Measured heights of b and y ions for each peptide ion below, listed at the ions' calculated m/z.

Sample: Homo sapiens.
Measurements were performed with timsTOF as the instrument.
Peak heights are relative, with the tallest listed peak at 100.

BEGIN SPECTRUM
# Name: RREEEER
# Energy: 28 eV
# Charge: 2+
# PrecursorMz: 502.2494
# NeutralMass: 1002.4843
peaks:
304.162=100.0 [y2] 313.210=65.0 [b2] 442.252=89.2 [b3] 562.247=73.5 [y4]
571.295=68.7 [b4] 691.289=24.1 [y5] 700.337=60.3 [b5] 829.380=50.6 [b6]
847.390=79.5 [y6]
END SPECTRUM

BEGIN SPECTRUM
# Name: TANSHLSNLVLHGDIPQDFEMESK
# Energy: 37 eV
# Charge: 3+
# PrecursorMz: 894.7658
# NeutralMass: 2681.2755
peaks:
374.167=68.7 [b4] 469.738=100.0 [b9++] 494.228=29.7 [y4] 511.226=53.4 [b5]
555.742=83.1 [y9++] 624.310=42.4 [b6] 711.342=59.3 [b7] 730.368=41.5 [b14++]
766.838=61.0 [y13++] 770.339=44.1 [y6] 786.910=76.3 [b15++] 1013.424=16.9 [y8]
1030.513=45.8 [b19++] 1037.537=48.3 [b10] 1110.477=40.7 [y9] 1150.621=45.8 [b11]
1155.065=45.8 [y20++] 1255.603=46.6 [y22++] 1338.588=34.7 [y11]
END SPECTRUM

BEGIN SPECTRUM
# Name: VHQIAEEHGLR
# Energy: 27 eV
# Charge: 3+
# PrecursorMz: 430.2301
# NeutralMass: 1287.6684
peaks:
237.135=23.1 [b2] 241.645=76.9 [y4++] 345.224=61.2 [y3] 365.193=42.8 [b3]
370.688=38.1 [y6++] 406.206=46.9 [y7++] 482.283=100.0 [y4] 549.314=46.3 [b5]
595.307=34.7 [y10++] 611.326=82.3 [y5] 678.357=47.6 [b6] 740.369=69.4 [y6]
811.406=82.3 [y7] 924.490=81.6 [y8]
END SPECTRUM

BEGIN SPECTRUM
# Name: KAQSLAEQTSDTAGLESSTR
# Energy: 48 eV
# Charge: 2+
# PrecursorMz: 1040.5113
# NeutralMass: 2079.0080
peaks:
450.231=63.8 [y4] 599.351=52.4 [b6] 749.379=50.5 [y7] 856.452=44.8 [b8]
921.464=100.0 [y9] 1224.570=39.0 [y12]
END SPECTRUM

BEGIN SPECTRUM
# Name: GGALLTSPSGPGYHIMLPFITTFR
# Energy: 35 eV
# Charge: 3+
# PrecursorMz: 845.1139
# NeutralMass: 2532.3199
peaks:
299.171=70.1 [b4] 412.255=44.1 [b5] 513.303=22.8 [b6] 524.283=40.2 [y4]
600.335=39.4 [b7] 697.388=59.9 [b8] 826.927=68.5 [b17++] 846.950=70.1 [y14++]
967.503=100.0 [y17++] 1011.019=43.3 [y18++] 1061.543=61.4 [y19++] 1118.085=63.0 [y20++]
1125.613=18.9 [y9] 1174.627=67.7 [y21++]
END SPECTRUM

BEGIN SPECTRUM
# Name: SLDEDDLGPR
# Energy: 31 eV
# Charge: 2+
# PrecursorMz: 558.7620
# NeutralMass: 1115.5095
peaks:
175.119=52.1 [y1] 442.277=12.3 [y4] 557.304=83.5 [y5] 672.331=43.8 [y6]
788.331=74.0 [b7] 801.374=100.0 [y7] 916.401=58.9 [y8]
END SPECTRUM

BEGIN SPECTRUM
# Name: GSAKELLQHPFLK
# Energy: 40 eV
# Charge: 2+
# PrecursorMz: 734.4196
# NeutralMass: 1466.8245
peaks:
260.197=67.5 [y2] 473.235=93.0 [b5] 504.318=51.8 [y4] 586.320=40.4 [b6]
641.377=100.0 [y5] 699.404=69.3 [b7] 769.436=38.6 [y6] 827.462=19.3 [b8]
882.520=47.4 [y7] 964.521=62.3 [b9] 995.604=62.3 [y8] 1124.646=75.4 [y9]
END SPECTRUM

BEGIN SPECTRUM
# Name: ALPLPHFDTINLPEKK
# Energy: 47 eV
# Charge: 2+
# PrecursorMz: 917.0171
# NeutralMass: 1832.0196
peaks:
395.265=91.8 [b4] 404.250=43.9 [y3] 501.303=96.9 [y4] 614.387=37.7 [y5]
728.430=100.0 [y6] 776.445=11.2 [b7] 942.562=49.0 [y8] 992.520=58.2 [b9]
1057.589=64.3 [y9] 1204.657=9.2 [y10] 1219.647=9.2 [b11] 1332.731=9.2 [b12]
1341.716=13.3 [y11] 1438.769=9.2 [y12]
END SPECTRUM